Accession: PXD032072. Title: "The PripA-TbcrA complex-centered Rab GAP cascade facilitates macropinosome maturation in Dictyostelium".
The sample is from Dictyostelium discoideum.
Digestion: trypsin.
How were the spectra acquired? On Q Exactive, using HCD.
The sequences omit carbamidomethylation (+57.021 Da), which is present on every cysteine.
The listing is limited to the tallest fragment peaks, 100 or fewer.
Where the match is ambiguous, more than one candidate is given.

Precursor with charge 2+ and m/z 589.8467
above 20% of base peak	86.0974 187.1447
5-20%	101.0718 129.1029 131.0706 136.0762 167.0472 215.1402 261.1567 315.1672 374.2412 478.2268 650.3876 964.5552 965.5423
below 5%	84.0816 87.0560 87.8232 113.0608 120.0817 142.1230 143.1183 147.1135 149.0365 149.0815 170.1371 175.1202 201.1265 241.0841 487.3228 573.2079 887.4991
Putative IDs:
1. TINSIYILNK	99%
PTMs: none
Molecular formula: C54H91N13O16
Theoretical neutral mass: 1177.6707 Da
Share of listed intensity explained: 75%
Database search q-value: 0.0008
Neutral mass: 1177.679 Da
Order taken from the database: T1-I2, N3-I5
Peaks accounted for:
84.0816	K-NH3 immonium
86.0974	L/I immonium
87.0560	N immonium
129.1029	y1-H2O
136.0762	Y immonium
147.1135	y1
187.1447	a2
215.1402	b2
261.1567	y2
315.1672	internal-INS
374.2412	y3
487.3228	y4
650.3876	y5
964.5552	y8